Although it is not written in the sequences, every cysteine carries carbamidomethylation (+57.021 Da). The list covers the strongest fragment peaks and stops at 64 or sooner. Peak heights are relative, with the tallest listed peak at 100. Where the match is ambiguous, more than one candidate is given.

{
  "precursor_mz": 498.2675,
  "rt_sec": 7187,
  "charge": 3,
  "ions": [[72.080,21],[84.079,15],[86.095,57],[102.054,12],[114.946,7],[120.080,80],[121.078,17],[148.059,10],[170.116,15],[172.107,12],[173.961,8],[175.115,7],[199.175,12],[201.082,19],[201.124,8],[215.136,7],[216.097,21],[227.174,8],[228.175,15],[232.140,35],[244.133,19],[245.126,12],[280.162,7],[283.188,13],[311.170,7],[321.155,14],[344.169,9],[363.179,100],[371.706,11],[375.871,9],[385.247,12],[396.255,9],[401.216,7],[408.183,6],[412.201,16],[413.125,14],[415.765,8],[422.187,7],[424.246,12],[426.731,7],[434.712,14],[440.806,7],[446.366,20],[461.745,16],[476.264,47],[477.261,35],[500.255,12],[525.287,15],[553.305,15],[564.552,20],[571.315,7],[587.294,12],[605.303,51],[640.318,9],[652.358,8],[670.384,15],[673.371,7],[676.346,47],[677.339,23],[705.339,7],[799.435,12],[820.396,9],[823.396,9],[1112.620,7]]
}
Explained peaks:
| m/z | ion |
|---|---|
| 232.140 | y2 +GR |
| 363.179 | y3 +M |
| 476.264 | y4 +L |
| 605.303 | y5 +E |
| 676.346 | y6 +A |
| 461.745 | y8^2 +VF |
| 216.097 | b3 +GGT |
| 571.315 | b6 +LLE |
| 670.384 | b7 +V |
| 587.294 | y5-18 |
| 311.170 | b4-18 |
| 553.305 | b6-18 |
| 652.358 | b7-18 |
| 799.435 | b8-18 |
| 227.174 | LL internal |
| 385.247 | GTLL internal |
| 72.080 | imm(V) |
| 86.095 | imm(L/I) |
| 102.054 | imm(E) |
| 120.080 | imm(F) |
Proposed sequence: GGTLLEVFAELMGR (99%)
Modified residues: none
Matched intensity: 53%
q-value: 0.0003
Residues whose order the peaks leave open: G1-T3, L4-E6, G13-R14

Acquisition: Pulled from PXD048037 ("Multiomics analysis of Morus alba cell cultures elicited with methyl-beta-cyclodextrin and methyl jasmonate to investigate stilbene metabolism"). The origin of the sample is Morus alba. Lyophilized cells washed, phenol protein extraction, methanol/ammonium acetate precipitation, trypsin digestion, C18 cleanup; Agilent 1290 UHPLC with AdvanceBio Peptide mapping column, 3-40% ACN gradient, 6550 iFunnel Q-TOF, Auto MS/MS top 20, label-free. Experimental condition: material: suspension culture cells; extract: total protein, phenol extraction, tryptic digest; time: 72 h. enzyme=trypsin. Instrument: 6550 iFunnel Q-TOF LC/MS; fragmentation: CID.